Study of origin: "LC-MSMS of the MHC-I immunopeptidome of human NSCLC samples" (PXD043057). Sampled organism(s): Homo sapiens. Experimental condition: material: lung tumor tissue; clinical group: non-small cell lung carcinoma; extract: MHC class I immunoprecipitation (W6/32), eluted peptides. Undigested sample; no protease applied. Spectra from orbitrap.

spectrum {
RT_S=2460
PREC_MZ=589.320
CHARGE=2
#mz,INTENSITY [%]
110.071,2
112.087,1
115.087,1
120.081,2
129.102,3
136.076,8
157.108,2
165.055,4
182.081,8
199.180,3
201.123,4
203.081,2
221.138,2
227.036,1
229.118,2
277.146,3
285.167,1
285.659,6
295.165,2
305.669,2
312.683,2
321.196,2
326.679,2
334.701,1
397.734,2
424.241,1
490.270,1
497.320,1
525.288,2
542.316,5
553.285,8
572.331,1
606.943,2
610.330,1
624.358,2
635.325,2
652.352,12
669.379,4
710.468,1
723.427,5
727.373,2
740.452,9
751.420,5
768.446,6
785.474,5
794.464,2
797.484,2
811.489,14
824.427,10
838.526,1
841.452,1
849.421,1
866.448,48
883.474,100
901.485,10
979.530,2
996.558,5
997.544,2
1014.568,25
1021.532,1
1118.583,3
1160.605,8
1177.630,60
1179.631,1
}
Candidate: RQREVVDLY
Confidence: 99%
PTMs: none; Theoretical neutral mass: 1176.6251 Da; Explained intensity: 68%; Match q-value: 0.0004; Protein match: Collagen triple helix repeat-containing protein 1 (CTHRC1, Q96CG8); Protein's organism: Homo sapiens; Neutral mass: 1176.625 Da
Annotated peaks:
mz,ion
182.081,y1
295.165,y2
1021.532,y8
285.167,b2
285.659,b4²⁺
669.379,b5
768.446,b6
883.474,b7
996.558,b8
424.241,b3-NH3
553.285,b4-NH3
277.146,b4-NH3²⁺
652.352,b5-NH3
326.679,b5-NH3²⁺
751.420,b6-NH3
866.448,b7-NH3
979.530,b8-NH3
490.270,b8-NH3²⁺
740.452,a6
1177.630,p
201.123,int EV-CO
229.118,int EV
112.087,Imm-R-NH3
136.076,Imm-Y